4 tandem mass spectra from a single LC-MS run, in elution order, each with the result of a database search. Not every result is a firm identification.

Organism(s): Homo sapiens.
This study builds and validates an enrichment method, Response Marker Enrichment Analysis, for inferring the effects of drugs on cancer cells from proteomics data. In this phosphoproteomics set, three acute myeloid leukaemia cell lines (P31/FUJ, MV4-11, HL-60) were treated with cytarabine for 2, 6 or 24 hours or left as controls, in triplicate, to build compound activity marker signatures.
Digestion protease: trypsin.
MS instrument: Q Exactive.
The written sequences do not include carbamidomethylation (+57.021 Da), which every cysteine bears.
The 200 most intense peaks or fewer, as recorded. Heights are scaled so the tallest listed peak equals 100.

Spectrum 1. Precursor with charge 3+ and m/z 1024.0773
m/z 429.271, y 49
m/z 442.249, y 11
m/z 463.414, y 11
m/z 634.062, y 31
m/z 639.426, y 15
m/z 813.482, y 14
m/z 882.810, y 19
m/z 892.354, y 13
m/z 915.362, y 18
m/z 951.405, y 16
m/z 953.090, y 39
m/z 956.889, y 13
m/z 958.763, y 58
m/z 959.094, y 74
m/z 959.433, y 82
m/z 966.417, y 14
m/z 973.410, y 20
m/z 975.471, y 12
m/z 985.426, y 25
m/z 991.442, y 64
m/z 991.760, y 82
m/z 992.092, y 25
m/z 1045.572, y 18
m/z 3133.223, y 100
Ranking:
1. GRLDS[+79.9663]SEMDHS[+79.9663]ENEDYTMSSPLPGKK, very low
2. GRLDSS[+79.9663]EMDHS[+79.9663]ENEDYTMSSPLPGKK, very low
Too few site-determining ions to place the modification firmly.
Observed mass: 3069.210 Da
Interpreted peaks, taking the likeliest candidate:
b9-H3PO4	973.410
b15-H3PO4^2	882.810
y10	1045.572
y6	639.426
y8	813.482
b4	442.249

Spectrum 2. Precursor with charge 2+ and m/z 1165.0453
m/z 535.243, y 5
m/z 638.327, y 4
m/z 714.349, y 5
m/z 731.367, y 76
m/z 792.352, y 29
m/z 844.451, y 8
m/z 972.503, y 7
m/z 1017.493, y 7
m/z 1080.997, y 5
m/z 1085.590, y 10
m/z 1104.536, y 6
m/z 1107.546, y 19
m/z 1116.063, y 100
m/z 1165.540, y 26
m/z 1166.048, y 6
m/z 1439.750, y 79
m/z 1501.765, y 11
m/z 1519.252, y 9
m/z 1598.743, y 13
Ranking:
1. VVNTDHGS[+79.9663]PEQLQIPVTDSGR, high
2. VVNT[+79.9663]DHGSPEQLQIPVTDSGR, very low
Too few site-determining ions to place the modification firmly.
Mods: phosphorylation on S8 | Calculated monoisotopic mass: 2328.0747 Da | Protein match: Splicing regulator SDE2 (SDE2, Q6IQ49) | Observed mass: 2328.076 Da | Order not fixed by the main ion series: V1-S8, P9-Q11, P15-V16, T17-R21
Interpreted peaks, taking the likeliest candidate:
parent-H3PO4^2	1116.063
y13	1439.750
y7	731.367
b8-H3PO4	792.352
b14	1598.743
y10	1085.590
y8	844.451
y9	972.503
y7-NH3	714.349
y5	535.243

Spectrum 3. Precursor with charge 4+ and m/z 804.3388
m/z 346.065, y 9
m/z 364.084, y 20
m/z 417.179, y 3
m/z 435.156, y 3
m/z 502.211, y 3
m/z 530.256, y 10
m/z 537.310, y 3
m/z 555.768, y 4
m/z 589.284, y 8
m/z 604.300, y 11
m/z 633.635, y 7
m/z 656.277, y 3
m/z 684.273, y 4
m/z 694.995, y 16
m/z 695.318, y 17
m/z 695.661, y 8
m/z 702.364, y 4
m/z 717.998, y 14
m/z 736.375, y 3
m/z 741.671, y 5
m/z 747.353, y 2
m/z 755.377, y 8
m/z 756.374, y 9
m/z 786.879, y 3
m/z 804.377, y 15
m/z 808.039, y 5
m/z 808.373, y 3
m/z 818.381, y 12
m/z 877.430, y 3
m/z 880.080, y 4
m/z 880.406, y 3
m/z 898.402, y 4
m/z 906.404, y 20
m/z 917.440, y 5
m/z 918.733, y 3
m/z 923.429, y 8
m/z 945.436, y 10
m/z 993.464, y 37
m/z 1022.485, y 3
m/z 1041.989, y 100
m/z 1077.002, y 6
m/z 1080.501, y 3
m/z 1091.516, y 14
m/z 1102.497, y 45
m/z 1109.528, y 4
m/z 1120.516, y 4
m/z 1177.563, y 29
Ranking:
1. CSDVSELSSS[+79.9663]PPGPYHQEPYVCKPEER, very low
2. CSDVS[+79.9663]ELSSSPPGPYHQEPYVCKPEER, very low
3. CS[+79.9663]DVSELSSSPPGPYHQEPYVCKPEER, very low
4. CSDVSELS[+79.9663]SSPPGPYHQEPYVCKPEER, very low
Too few site-determining ions to place the modification firmly.
Observed mass: 3213.326 Da
Interpreted peaks, taking the likeliest candidate:
y17^2	1041.989
y16^2	993.464
y9	1177.563
y17^3	694.995
y6	818.381
y4	530.256
y9^2	589.284
y7	917.440
y8	1080.501

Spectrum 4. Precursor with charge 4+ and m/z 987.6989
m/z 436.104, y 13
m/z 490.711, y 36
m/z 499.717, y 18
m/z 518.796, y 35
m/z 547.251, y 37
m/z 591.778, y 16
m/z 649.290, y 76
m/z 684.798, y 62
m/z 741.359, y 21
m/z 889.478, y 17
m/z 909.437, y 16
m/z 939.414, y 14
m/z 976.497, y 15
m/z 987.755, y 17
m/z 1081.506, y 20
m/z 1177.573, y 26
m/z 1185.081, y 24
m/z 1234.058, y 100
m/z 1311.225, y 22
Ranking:
1. KHSDNEAESIADALSSTSNILASEFFEEEKQES[+79.9663]PK, low
2. KHSDNEAESIADALSSTSNILAS[+79.9663]EFFEEEKQESPK, very low
Too few site-determining ions to place the modification firmly.
Observed mass: 3946.766 Da
Interpreted peaks, taking the likeliest candidate:
y21^2	1234.058
b12^2	649.290
b10-H2O^2	547.251
b9-H2O^2	490.711
y21-H3PO4^2	1185.081
b14^2	741.359
b9^2	499.717
b11^2	591.778
y15^2	939.414